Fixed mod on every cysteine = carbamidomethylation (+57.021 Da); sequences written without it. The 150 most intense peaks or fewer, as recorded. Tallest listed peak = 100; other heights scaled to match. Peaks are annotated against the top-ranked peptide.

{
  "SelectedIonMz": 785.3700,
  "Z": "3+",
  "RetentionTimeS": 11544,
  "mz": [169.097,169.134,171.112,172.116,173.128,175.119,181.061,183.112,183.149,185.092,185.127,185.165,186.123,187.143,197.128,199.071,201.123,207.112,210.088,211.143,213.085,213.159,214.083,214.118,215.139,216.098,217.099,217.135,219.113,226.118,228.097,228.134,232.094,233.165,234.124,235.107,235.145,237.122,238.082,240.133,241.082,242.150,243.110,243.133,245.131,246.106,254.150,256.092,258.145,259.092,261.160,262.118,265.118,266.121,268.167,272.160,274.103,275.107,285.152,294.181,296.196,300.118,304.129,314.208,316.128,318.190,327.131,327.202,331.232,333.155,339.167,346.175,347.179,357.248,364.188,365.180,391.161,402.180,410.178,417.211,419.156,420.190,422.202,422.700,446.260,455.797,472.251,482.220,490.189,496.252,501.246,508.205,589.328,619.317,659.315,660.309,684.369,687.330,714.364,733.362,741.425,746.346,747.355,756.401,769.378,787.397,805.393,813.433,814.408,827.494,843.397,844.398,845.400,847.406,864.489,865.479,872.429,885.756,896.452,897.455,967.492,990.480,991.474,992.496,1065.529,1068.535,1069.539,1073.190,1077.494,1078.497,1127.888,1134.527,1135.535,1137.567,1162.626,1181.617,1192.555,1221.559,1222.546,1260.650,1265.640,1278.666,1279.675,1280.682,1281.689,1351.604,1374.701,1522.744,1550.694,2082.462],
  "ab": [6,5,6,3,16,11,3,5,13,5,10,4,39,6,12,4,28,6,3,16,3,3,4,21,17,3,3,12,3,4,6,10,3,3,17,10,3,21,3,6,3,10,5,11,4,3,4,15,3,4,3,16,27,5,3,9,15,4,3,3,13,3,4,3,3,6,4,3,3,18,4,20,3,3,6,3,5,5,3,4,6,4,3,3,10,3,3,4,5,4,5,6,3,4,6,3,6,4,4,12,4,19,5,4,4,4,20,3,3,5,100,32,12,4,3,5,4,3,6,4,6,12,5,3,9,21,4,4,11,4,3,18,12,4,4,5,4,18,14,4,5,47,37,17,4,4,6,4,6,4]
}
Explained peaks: y1 (175.12); y4 (496.25); y5 (659.32); y6 (746.35); y7 (843.40); y7(2+) (422.20); y8 (990.48); y9 (1077.49); y10 (1134.53); y11 (1221.56); y14 (1550.69); b2 (262.12); b3 (333.16); b4 (420.19); b3-NH3 (316.13); b4-H2O (402.18); b5-H2O (501.25); b9-H2O (872.43); a2 (234.12); int SGS-H2O (214.08); int SGS (232.09); int ASV-H2O (240.13); int ESG-H2O (256.09); int ASV (258.15); int ESG (274.10); int ESG+i (275.11); y7(2+)+i (422.70); y6+i (747.36); y7+i (844.40); y7+2i (845.40); y9+i (1078.50); y10+i (1135.54)
Peptide call: NFASVQGVSLESGSFPSYSAYR as its M+1 isotope
Confidence: likely, 65%
Could also be: NFASVQ(deam)GVSLESGSFPSYSAYR (long shot, 25%)
A deamidated peptide is hard to tell from a heavier isotope of the unmodified one.
From protein: Collagen alpha-1(XII) chain (COL12A1, Q99715) | Protein positions: 2533-2554

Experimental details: The sample was prepared from Homo sapiens. Sample conditions: material: eutopic endometrial stromal cells; method: SILAC spike-in standard, Q Exactive LC-MS/MS. Digestion protease: trypsin. Fragmentation was done with HCD.